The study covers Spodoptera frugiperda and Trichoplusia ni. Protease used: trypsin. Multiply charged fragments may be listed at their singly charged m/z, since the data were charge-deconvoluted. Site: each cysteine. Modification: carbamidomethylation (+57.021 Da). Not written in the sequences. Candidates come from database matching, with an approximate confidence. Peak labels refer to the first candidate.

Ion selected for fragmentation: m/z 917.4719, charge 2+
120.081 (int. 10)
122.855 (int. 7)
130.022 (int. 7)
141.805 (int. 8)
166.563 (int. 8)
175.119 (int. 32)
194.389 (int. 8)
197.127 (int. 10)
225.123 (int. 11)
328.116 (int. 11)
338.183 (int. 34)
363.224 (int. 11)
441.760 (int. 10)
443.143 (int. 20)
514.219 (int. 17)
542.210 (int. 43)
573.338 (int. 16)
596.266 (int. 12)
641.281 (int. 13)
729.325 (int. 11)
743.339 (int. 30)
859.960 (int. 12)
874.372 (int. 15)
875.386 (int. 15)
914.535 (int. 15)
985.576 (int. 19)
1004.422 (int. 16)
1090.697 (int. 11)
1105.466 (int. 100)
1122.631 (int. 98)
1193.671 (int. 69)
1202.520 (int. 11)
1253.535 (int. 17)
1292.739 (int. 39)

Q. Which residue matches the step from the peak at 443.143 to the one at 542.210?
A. gap=99.067; residue=valine (V); residue mass=99.068

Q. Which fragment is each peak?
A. 175.12 = y1; 328.12 = b3; 443.14 = b4; 514.22 = a5; 542.21 = b5; 573.34 = y5; 641.28 = b6; 859.96 = y16(2+); 914.54 = y8; 985.58 = y9; 1122.63 = y10; 1193.67 = y11; 1292.74 = y12

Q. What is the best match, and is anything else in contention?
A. DPDDVVAHALLDAIVDR
Match confidence: 99%

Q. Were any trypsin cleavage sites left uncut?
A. Missed sites: 0.

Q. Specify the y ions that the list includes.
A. y1, y5, y8, y9, y10, y11, y12 and y16.

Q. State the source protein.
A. Cell division cycle protein 16 homolog (LOC113493433, A0A7E5VG12, Trichoplusia ni), residues 539 to 555.

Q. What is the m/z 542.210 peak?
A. The signal at m/z 542.210 is annotated b5: the first 5 residues (DPDDV), charge 1+.